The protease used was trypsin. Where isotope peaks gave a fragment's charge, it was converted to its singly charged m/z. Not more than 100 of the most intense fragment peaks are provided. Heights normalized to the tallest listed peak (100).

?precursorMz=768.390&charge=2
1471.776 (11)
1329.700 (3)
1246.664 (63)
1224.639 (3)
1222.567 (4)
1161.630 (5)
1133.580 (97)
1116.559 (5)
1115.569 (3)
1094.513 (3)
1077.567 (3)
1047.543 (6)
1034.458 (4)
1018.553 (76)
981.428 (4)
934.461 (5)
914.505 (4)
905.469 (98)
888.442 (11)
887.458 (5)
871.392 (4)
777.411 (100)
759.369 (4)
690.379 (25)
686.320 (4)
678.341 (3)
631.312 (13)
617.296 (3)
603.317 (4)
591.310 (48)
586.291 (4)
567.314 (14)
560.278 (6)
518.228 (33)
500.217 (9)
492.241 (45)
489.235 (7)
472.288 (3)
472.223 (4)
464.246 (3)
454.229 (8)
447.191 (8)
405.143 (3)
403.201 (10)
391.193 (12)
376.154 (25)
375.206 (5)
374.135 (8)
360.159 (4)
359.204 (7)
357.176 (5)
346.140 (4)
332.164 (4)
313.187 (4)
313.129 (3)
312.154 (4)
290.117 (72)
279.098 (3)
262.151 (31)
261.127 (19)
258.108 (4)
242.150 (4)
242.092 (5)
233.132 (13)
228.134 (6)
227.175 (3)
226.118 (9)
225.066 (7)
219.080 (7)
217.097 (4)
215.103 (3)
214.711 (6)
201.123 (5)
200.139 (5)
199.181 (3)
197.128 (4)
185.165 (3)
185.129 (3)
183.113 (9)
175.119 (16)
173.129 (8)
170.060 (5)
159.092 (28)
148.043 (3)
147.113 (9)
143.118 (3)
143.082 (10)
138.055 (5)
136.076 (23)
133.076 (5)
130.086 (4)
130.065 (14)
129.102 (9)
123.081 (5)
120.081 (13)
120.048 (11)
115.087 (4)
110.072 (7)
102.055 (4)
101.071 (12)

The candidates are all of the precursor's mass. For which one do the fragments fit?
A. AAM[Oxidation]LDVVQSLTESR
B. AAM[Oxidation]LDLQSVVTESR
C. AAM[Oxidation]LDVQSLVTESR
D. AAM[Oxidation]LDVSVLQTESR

Which one? B, AAM[Oxidation]LDLQSVVTESR. Matched b and y ions: 12 for A, 17 for B, 13 for C and 12 for D.

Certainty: firm
Peak assignments: 101.07 = immonium Q, 102.06 = immonium E, 115.09 = a2, 143.08 = b2, 173.13 = int(VT-CO), 175.12 = y1, 183.11 = int(VT-H2O), 201.12 = int(VT), 219.08 = int(AM[Oxidation]), 226.12 = b3-CH4SO, 233.13 = int(M[Oxidation]L-CO), 242.15 = int(LQ), 261.13 = int(M[Oxidation]L), 262.15 = y2, 290.12 = b3, 332.16 = int(AM[Oxidation]L), 357.18 = int(DLQ), 375.21 = a4, 376.15 = int(M[Oxidation]LD), 391.19 = y3, 403.20 = b4, 447.19 = int(AM[Oxidation]LD), 454.23 = b5-CH4SO, 489.24 = int(M[Oxidation]LDL), 492.24 = y4, 500.22 = b5-H2O, 518.23 = b5, 567.31 = b6-CH4SO, 591.31 = y5, 603.32 = a6, 631.31 = b6, 690.38 = y6, 759.37 = b7, 777.41 = y7, 887.46 = y8-H2O, 888.44 = y8-NH3, 905.47 = y8, 1018.55 = y9, 1115.57 = y10-H2O, 1116.56 = y10-NH3, 1133.58 = y10, 1246.66 = y11, 1329.70 = y12-CH4SO